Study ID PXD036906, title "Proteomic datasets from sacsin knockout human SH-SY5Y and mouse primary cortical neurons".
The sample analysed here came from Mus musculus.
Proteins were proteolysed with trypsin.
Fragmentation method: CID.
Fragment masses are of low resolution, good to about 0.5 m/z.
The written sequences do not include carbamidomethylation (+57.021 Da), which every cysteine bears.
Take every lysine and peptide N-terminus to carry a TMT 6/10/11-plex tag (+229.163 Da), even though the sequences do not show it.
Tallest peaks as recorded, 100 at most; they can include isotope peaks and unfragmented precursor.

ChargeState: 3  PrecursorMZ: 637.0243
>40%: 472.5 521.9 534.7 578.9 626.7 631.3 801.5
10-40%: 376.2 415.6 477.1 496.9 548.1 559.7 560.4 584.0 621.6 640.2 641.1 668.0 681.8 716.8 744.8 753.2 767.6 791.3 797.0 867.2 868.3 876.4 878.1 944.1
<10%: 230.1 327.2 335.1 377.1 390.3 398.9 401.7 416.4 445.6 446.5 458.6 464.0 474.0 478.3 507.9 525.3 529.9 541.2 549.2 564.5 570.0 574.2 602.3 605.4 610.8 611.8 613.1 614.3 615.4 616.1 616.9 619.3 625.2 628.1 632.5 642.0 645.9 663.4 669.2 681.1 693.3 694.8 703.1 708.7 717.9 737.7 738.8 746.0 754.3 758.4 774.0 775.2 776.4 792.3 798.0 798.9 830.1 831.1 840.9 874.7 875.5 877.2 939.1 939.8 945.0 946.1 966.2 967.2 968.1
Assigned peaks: {"376.2": "y1 +K", "477.1": "y2 +T", "640.2": "y3 +Y", "753.2": "y4 +I", "867.2": "y5 +N", "693.3": "b4", "415.6": "b5^2+ +H", "472.5": "b6^2+ +L", "521.9": "b7^2+ +V", "578.9": "b8^2+ +N", "716.8": "b10^2+ +IY", "767.6": "b11^2+ +T", "631.3": "parent-H2O^3+", "377.1": "y1 isotope", "478.3": "y2 isotope", "641.1": "y3 isotope", "754.3": "y4 isotope"}
Peptide call: DQYGHLVNIYTK
Est. probability: 98%
Molecular formula: C82[13C]8H139N19[15N]2O24; Precursor mass error: -0.0 ppm; Cleavages seen: 8 of 11; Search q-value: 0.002; Protein: Huntingtin-interacting protein 1-related protein (Hip1r, Q9JKY5)